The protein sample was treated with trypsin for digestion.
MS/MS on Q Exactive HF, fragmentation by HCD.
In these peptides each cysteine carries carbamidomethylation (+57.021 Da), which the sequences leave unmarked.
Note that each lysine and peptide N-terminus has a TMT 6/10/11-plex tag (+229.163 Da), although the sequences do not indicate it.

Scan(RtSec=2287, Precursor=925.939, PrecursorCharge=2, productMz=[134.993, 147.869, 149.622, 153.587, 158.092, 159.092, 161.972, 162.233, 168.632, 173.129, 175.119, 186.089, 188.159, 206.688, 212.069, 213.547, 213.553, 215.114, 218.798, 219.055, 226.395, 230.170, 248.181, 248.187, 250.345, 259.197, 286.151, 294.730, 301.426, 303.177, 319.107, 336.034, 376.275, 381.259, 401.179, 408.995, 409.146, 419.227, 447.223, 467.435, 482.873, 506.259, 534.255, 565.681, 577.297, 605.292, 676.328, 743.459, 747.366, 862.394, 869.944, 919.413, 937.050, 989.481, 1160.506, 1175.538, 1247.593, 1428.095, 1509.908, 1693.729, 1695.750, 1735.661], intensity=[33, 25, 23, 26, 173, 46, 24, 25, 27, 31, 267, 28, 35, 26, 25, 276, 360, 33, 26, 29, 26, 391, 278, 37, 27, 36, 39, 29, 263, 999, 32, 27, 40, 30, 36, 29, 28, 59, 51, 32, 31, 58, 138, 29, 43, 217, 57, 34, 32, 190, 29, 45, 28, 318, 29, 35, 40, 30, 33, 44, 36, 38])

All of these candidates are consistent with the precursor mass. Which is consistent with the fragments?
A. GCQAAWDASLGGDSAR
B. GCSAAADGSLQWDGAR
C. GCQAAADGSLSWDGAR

Result: B, GCSAAADGSLQWDGAR. Looking at matched b and y ions, we get 2 for A, 12 for B and 4 for C.

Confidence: 99%
Ion assignments: 158.09 is y1-NH3+; 159.09 is imm W; 175.12 is y1+; 230.17 is whole tag; 259.20 is a1+; 286.15 is y3-NH3+; 303.18 is y3+; 319.11 is internal CSA; 401.18 is y4-NH3+; 419.23 is a2+; 447.22 is b2+; 506.26 is a3+; 534.26 is b3+; 577.30 is a4+; 605.29 is b4+; 676.33 is b5+; 747.37 is b6+; 862.39 is b7+; 919.41 is b8+; 989.48 is y9+; 1175.54 is y11+; 1247.59 is b11+